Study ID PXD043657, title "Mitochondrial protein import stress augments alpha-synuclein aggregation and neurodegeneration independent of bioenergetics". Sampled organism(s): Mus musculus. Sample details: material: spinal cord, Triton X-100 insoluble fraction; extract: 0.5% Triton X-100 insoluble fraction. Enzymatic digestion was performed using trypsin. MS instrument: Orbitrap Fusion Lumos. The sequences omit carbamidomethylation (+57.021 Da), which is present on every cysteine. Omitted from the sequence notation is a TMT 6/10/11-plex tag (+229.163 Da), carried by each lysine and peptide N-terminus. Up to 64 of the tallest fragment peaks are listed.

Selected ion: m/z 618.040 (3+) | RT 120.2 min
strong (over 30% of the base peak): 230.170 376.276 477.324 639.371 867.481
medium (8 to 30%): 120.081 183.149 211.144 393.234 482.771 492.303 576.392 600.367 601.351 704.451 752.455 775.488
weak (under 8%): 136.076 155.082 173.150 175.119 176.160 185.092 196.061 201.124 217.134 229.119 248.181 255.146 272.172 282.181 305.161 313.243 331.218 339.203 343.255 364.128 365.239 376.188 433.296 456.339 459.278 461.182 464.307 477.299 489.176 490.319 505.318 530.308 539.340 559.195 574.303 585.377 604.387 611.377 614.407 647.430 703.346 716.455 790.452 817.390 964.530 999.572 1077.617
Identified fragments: 376.276 = y1; 477.324 = y2; 576.392 = y3; 647.430 = y4; 704.451 = y5; 775.488 = y6; 393.234 = b1; 492.303 = b2; 639.371 = b3; 752.455 = b4; 867.481 = b5; 964.530 = b6; 1077.617 = b7; 365.239 = a1; 464.307 = a2; 611.377 = a3; 183.149 = PL-CO internal; 201.124 = VT internal; 211.144 = PL internal; 229.119 = LD internal; 282.181 = PLA internal; 339.203 = PLAG internal; 376.188 = FLD internal; 120.081 = imm F; 136.076 = imm Y; 230.170 = whole tag
Top candidate: YVFLDPLAGAVTK (prob. 99%)
PTMs: only the fixed ones; Elemental formula: C83[13C]8H144N16[15N]2O22; Calculated mass: 1851.0912 Da; Matched intensity: 74%; Bond coverage: 12 of 12; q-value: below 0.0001; Protein match: WASH complex subunit 1 (Washc1, Q8VDD8); Residues: 186-198; Neutral mass: 1851.098 Da